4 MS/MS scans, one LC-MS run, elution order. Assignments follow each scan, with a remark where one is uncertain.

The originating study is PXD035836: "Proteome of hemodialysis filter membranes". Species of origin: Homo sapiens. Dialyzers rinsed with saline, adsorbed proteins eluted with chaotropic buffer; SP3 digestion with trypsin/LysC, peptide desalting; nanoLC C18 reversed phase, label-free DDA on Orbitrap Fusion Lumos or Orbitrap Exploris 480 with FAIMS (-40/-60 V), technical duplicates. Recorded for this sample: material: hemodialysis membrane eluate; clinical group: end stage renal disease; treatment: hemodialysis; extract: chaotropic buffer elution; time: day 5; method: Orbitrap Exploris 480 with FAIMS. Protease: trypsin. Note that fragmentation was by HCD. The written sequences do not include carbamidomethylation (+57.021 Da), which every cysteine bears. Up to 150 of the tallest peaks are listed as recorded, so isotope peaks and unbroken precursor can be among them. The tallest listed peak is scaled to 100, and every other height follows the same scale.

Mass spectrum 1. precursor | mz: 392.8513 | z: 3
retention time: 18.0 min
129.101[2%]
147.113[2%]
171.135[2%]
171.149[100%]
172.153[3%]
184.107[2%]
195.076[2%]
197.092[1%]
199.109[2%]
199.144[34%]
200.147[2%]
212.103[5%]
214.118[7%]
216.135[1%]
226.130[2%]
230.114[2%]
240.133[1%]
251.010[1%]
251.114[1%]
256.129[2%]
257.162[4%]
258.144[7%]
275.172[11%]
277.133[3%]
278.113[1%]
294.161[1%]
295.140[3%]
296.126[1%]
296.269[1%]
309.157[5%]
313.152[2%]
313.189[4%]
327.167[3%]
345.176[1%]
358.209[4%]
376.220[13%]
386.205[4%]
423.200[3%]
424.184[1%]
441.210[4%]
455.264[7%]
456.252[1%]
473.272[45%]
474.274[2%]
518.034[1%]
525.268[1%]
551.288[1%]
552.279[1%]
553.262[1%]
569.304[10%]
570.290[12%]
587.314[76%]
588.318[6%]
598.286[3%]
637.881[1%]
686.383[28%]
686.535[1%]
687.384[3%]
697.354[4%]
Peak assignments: 275.172 is y2, 258.144 is b2, 257.162 is y2-H2O, 386.205 is b3, 358.209 is a3, 147.113 is y1, 129.101 is y1-H2O, 240.133 is b2-H2O
Call: KEQEEEEQK
Assignment confidence: long shot, 30%

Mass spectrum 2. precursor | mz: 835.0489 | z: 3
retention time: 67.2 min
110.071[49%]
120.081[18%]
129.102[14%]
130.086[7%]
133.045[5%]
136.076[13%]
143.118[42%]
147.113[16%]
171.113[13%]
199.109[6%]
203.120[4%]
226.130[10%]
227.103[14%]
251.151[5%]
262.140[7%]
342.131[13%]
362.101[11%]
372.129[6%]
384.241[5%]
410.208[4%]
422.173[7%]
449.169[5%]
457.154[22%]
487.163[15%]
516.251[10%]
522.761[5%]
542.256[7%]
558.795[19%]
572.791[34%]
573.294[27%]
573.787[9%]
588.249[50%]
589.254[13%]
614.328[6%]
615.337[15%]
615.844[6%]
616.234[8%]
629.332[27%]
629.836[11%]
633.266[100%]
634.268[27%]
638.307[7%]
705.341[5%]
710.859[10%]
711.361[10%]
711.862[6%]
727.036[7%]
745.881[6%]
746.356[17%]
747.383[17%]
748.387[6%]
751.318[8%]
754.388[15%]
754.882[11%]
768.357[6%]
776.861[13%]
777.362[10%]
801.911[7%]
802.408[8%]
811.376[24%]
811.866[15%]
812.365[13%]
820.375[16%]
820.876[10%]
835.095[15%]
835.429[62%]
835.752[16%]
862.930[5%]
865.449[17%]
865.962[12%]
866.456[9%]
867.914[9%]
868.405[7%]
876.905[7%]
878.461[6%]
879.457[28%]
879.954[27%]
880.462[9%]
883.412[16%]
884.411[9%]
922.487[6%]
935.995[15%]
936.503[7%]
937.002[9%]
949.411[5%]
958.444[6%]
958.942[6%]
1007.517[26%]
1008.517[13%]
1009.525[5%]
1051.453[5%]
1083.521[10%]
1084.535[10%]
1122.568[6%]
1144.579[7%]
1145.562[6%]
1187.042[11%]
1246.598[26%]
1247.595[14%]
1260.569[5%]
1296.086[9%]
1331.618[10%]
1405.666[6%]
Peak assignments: 588.249 is y5, 110.071 is Imm-H, 811.376 is b14-H2O(2+), 457.154 is int(PEDD), 747.383 is b6, 820.375 is b14(2+), 811.866 is b14-NH3(2+), 589.254 is y5 M+1, 776.861 is b13(2+), 812.365 is b14-NH3(2+) M+1, 342.131 is int(PED), 136.076 is Imm-Y, 820.876 is b14(2+) M+1, 777.362 is b13(2+) M+1, 867.914 is b15-H2O(2+), 751.318 is y6, 876.905 is b15(2+), 958.444 is b16(2+), 958.942 is b16(2+) M+1, 748.387 is b6 M+1, 1145.562 is b10, 768.357 is b13-NH3(2+), 384.241 is b3, 1051.453 is y18-H2O(2+), 522.761 is b9(2+)
Call: QVRPEHPAETEYDSLYPEDDL
Assignment confidence: very likely, 90%
Apparently also in the isolation window: LPDERGPLEHLYSLHIPNCDK, charge 3, m/z 835.09; its peaks: 147.113 is y1, 262.140 is y2, 422.173 is y3, 633.266 is y5, 883.412 is y7, 1007.517 is b9, 1083.521 is y9, 1144.579 is b10

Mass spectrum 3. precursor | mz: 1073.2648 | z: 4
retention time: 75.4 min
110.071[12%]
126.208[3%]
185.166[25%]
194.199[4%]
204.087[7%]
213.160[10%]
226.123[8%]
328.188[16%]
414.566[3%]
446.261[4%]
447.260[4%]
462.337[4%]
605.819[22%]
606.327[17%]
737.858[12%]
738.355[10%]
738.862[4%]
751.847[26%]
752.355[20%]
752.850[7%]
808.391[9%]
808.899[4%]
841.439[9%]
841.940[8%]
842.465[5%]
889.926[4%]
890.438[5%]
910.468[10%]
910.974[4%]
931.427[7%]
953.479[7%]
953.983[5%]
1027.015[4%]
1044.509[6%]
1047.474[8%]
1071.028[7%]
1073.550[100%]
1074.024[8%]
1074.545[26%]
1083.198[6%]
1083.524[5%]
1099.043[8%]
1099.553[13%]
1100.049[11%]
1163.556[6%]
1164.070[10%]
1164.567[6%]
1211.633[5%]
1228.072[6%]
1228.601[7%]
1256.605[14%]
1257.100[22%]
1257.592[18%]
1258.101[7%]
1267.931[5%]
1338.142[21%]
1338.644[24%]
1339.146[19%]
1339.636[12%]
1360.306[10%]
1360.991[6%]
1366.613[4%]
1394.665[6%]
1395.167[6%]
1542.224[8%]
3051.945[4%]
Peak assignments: 751.847 is b13(2+), 185.166 is a2, 1338.644 is y24(2+) M+1, 1257.100 is y23(2+) M+1, 605.819 is y10(2+), 1338.142 is y24(2+), 752.355 is b13(2+) M+1, 1339.146 is y24(2+) M+2, 1257.592 is y23(2+) M+2, 328.188 is b3, 1256.605 is y23(2+), 1099.553 is y20(2+) M+1, 110.071 is Imm-H, 1100.049 is y20(2+) M+2, 213.160 is b2, 841.439 is y15(2+), 808.391 is b14(2+), 1099.043 is y20(2+), 1542.224 is y28(2+), 841.940 is y15(2+) M+1, 1047.474 is b18(2+), 1258.101 is y23(2+) M+3, 931.427 is b8, 752.850 is b13(2+) M+2, 953.479 is y17(2+), 1394.665 is y25(2+), 1395.167 is y25(2+) M+1, 1228.072 is y22(2+), 1163.556 is y21(2+), 1044.509 is b9, 953.983 is y17(2+) M+1, 1027.015 is y18(2+), 808.899 is b14(2+) M+1, 889.926 is b15(2+)
Call: VLDYDTSHIYTGHIYGEEGSFSHGSVIDGRFEGFIQTR
Assignment confidence: very likely, 90%

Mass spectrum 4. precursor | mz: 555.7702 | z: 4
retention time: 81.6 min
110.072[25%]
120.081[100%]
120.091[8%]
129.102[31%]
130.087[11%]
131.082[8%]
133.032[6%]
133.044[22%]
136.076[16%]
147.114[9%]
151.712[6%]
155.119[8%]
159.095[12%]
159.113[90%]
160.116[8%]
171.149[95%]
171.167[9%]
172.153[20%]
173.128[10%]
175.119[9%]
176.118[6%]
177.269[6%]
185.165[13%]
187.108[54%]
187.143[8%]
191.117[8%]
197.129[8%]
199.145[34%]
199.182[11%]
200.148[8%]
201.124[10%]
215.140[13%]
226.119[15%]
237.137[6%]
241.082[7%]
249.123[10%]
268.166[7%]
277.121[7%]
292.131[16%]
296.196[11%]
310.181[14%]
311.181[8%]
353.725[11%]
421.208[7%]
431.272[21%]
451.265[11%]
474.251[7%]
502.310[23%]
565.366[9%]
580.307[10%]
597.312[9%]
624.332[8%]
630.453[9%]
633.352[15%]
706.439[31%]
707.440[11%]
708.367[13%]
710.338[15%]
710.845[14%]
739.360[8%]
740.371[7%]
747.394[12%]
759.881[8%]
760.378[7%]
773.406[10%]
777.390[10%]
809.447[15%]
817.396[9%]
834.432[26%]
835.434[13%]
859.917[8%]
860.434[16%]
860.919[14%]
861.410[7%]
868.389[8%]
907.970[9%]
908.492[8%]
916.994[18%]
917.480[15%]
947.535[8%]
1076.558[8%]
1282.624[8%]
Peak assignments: 120.081 is Imm-F, 129.102 is y1-H2O, 834.432 is y8, 110.072 is Imm-H, 502.310 is y5, 133.044 is Imm-C(cam), 431.272 is y4, 633.352 is y6, 835.434 is y8 M+1, 708.367 is b6, 747.394 is y7, 130.087 is y1-NH3, 451.265 is b4, 580.307 is b5, 173.128 is a2, 201.124 is b2, 817.396 is y8-NH3, 147.114 is y1, 1076.558 is y10, 868.389 is b7, 474.251 is y9(2+)
Call: ISHLEQCFEELSNMAAGRK
Assignment confidence: near certain, 99%